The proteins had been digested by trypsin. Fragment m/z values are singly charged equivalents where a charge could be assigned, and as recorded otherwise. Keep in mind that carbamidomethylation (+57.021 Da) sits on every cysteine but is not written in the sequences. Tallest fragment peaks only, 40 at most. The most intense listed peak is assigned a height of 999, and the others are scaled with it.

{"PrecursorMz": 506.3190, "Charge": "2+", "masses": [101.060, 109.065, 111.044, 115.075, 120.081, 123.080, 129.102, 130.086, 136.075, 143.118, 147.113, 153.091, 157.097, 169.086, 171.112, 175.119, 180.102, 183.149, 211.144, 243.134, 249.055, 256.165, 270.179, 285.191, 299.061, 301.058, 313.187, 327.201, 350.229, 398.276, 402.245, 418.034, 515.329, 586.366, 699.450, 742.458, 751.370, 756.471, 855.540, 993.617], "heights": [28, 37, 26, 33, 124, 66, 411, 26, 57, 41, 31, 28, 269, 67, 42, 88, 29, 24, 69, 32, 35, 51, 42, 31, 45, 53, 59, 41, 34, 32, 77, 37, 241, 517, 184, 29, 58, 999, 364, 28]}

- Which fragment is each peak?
  175.119: y1 +R; 402.245: y3 +NL; 515.329: y4 +L; 586.366: y5 +A; 699.450: y6 +L; 350.229: y6^2; 756.471: y7 +G; 855.540: y8 +V; 157.097: b2 +GV; 256.165: b3 +V; 313.187: b4 +G; 129.102: a2; 285.191: a4; 143.118: int. GL-CO; 171.112: int. GL; 270.179: int. VGL

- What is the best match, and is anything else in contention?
  GVVGLALNLR
Certainty: secure

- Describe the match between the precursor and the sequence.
  Against the calculated m/z of 506.3191, the error is -0.2 ppm.

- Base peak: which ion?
  The peak at m/z 756.471 comes from y7, that is, the last 7 residues (GLALNLR), charge 1+.